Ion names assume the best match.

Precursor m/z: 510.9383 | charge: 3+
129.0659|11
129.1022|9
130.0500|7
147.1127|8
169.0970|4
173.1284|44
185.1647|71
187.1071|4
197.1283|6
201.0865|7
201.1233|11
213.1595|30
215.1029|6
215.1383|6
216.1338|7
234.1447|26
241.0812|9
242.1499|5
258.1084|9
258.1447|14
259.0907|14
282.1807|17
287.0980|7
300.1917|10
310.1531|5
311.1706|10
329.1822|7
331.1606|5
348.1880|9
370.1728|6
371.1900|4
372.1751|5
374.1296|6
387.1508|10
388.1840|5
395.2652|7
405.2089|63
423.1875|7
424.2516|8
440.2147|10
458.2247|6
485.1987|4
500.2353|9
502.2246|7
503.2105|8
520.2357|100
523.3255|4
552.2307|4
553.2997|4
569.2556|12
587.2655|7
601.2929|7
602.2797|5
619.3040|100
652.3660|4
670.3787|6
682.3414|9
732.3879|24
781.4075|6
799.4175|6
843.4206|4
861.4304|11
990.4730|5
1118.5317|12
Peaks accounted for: y1+ +K at 147.1127 | y2+ +S at 234.1447 | y3+ +N at 348.1880 | y4+ +G at 405.2089 | y5+ +D at 520.2357 | y6+ +V at 619.3040 | y6++ at 310.1531 | y7+ +I at 732.3879 | y8+ +E at 861.4304 | y9+ +E at 990.4730 | y11+ +GA at 1118.5317 | b2+ +LV at 213.1595 | b3+ +S at 300.1917 | b7+ at 670.3787 | b8+ +E at 799.4175 | y1-H2O+ at 129.1022 | y2-H2O+ at 216.1338 | y3-NH3+ at 331.1606 | y4-NH3+ at 388.1840 | y5-H2O+ at 502.2246 | y5-NH3+ at 503.2105 | y6-H2O+ at 601.2929 | y6-NH3+ at 602.2797 | y8-H2O+ at 843.4206 | b3-H2O+ at 282.1807 | b4-H2O+ at 395.2652 | b6-H2O+ at 523.3255 | b7-H2O+ at 652.3660 | b8-H2O+ at 781.4075 | a2+ at 185.1647 | GA internal at 129.0659 | VS-H2O internal at 169.0970 | SI-CO internal at 173.1284 | VS internal at 187.1071 | AE internal at 201.0865 | SI internal at 201.1233 | VD internal at 215.1029 | EE-H2O internal at 241.0812 | IGA internal at 242.1499 | GAE internal at 258.1084 | SIG internal at 258.1447 | EE internal at 259.0907 | DGN internal at 287.0980 | SIGA internal at 329.1822 | IGAE internal at 371.1900 | EEI internal at 372.1751 | DGNS internal at 374.1296 | GAEE internal at 387.1508
Proposed peptides:
1. LVSIGAEEIVDGNSK, probability 99%
Modifications: none
Formula: C65H111N17O25
Calculated monoisotopic mass: 1529.7937 Da
Precursor error: -0.4 ppm
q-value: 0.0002
Stretches of unproven order: L1-V2, G5-A6

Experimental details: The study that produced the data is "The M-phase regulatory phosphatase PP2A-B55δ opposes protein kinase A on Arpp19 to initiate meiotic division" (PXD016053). The sample was prepared from Xenopus laevis. Digestion of the proteins employed trypsin. Mass spectrometer used: Q Exactive Plus.